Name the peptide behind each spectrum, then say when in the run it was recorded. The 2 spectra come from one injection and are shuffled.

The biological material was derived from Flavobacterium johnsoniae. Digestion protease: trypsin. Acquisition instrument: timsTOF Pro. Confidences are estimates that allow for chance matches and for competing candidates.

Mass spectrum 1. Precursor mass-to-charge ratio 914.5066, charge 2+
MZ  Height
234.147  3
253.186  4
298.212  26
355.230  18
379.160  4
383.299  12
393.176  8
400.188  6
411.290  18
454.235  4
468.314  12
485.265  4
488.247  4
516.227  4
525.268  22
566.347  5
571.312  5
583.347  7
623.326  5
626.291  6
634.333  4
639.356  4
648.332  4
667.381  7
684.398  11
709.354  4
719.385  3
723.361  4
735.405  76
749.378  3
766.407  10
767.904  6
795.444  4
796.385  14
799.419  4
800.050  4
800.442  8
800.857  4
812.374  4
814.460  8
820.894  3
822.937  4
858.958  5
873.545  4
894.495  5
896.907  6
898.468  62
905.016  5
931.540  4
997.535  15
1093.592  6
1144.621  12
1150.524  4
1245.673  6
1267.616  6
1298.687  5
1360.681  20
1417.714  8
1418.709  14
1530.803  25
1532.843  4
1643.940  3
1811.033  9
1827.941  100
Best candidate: LAIIGN(deam)TFVYPIAGYSK
Reliability: firm
Close rivals: n/a
Marked peaks:
- y2+, 234.147
- y4+, 454.235
- y5+, 525.268
- y7+, 735.405
- y8+, 898.468
- y9+, 997.535
- y10+, 1144.621
- y11+, 1245.673
- y11++, 623.326
- y12+, 1360.681
- y13+, 1417.714
- y13++, 709.354
- y14+, 1530.803
- b3+, 298.212
- b4+, 411.290
- b5+, 468.314
- b6+, 583.347
- b7+, 684.398
- b10+, 1093.592
- internal AGYS, 379.160
Recorded at 51.6 min

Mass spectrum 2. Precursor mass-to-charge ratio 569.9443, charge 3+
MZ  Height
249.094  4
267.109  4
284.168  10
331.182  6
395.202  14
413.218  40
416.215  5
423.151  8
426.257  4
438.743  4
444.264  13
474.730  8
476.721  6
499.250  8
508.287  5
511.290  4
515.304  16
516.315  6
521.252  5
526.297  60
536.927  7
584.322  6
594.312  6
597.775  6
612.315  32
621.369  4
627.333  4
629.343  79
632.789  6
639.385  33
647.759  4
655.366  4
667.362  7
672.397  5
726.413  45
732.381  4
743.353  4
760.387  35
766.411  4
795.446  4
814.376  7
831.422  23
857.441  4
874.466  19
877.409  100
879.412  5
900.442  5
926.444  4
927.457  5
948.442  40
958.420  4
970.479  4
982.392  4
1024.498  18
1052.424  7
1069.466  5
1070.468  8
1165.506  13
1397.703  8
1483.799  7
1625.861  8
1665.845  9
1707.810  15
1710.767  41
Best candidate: KAMLANMAC(triox)SLIEHK
Reliability: good
Close rivals: n/a
Marked peaks:
- y2+, 284.168
- y3+, 413.218
- y4+, 526.297
- y5+, 639.385
- y6+, 726.413
- y7+, 877.409
- y8+, 948.442
- y8++, 474.730
- y11++, 632.789
- b3+, 331.182
- b4+, 444.264
- b5+, 515.304
- b6+, 629.343
- b7+, 760.387
- b8+, 831.422
- b8++, 416.215
- b10+, 1069.466
- y3-H2O+, 395.202
- y4-H2O+, 508.287
- y5-H2O+, 621.369
- b4-H2O+, 426.257
- b6-NH3+, 612.315
- b7-NH3+, 743.353
- b10-NH3+, 1052.424
- b11-NH3+, 1165.506
- internal EH, 267.109
Recorded at 37.2 min